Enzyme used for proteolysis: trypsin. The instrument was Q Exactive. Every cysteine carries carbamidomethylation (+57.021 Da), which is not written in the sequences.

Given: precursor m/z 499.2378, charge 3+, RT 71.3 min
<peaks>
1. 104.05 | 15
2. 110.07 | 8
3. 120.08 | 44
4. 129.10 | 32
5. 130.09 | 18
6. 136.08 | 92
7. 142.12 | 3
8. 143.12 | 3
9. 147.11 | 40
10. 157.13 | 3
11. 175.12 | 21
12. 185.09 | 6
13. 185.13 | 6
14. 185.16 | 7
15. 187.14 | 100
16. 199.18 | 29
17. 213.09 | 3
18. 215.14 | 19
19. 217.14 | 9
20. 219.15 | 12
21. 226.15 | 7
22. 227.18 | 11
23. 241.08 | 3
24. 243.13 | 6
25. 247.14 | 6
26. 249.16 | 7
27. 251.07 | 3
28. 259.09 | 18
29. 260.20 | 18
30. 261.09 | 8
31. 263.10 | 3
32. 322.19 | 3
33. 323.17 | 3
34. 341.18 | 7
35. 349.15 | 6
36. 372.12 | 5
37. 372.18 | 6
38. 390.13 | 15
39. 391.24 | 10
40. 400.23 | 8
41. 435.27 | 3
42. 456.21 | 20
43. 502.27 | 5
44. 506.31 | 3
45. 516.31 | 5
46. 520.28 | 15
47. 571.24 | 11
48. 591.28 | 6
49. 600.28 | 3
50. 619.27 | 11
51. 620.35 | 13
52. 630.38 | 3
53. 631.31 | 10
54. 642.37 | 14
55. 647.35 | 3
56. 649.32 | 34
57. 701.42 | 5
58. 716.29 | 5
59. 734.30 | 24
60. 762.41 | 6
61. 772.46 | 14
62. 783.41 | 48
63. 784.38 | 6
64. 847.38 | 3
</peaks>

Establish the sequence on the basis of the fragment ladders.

The precursor ion (m/z 499.2378, charge 3+) has a neutral mass of 1494.692 Da.

y-ion ladder, read starting at the C-terminus, from H2O plus a proton (19.018):
y1 147.11: +128.09 = K
y2 260.20: +113.09 = L/I
y3 391.24: +131.04 = M
y4 520.28: +129.04 = E
y5 649.32: +129.04 = E
y6 762.41: +113.09 = L/I
The gap from the last y ion to the whole peptide (MH+) is 733.29, which corresponds to a gap of unknown composition

b series (read from the N-terminus; start 1.007, a proton):
b2 213.09: +212.08 = maybe D + P; order not shown
b3 341.18: +128.09 = K
b4 456.21: +115.03 = D
b5 571.24: +115.03 = D
b6 734.30: +163.06 = Y
b7 847.38: +113.08 = L/I

Result: {212.08}KDDYLEEMLK, incomplete where a mass is shown. Mass does not tell L from I, so L stands for either.

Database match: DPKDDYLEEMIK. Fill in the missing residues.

212.08: DP, 212.080 by calculation
Calculated mass 1494.691 Da; observed 1494.692 Da.

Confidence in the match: confident
Annotation:
136.08  immonium Y
147.11  y1
649.32  y5
129.10  y1-H2O
734.30  b6
456.21  b4
130.09  y1-NH3
260.20  y2
104.05  immonium M
390.13  internal EEM
520.28  y4
619.27  internal PKDDY
571.24  b5
631.31  y5-H2O
391.24  y3
341.18  b3
372.18  internal LEE
762.41  y6
185.09  a2
372.12  internal EEM-H2O
716.29  b6-H2O
502.27  y4-H2O
213.09  b2
323.17  b3-H2O
847.38  b7